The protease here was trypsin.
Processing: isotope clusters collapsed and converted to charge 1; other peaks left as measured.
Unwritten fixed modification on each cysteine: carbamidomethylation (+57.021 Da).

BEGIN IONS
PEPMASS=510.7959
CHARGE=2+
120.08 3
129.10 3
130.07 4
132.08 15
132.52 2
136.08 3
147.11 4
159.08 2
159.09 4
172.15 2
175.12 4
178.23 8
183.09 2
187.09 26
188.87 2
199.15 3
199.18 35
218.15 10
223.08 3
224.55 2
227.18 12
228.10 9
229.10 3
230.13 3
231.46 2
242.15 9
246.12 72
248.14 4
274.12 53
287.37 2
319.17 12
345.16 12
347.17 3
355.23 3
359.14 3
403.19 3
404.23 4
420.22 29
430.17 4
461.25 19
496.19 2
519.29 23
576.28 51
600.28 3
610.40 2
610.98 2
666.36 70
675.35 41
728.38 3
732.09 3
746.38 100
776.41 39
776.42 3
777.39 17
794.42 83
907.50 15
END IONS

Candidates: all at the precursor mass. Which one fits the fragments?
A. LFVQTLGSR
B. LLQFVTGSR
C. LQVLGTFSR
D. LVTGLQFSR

LLQFVTGSR (B).

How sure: 99%
Marked peaks: 120.08 -> imm. F, 159.08 -> TG internal, 175.12 -> y1, 199.18 -> a2, 227.18 -> b2, 242.15 -> LQ internal, 319.17 -> y3, 355.23 -> b3, 403.19 -> y4-17, 420.22 -> y4, 519.29 -> y5, 666.36 -> y6, 776.41 -> y7-18, 777.39 -> y7-17, 794.42 -> y7, 907.50 -> y8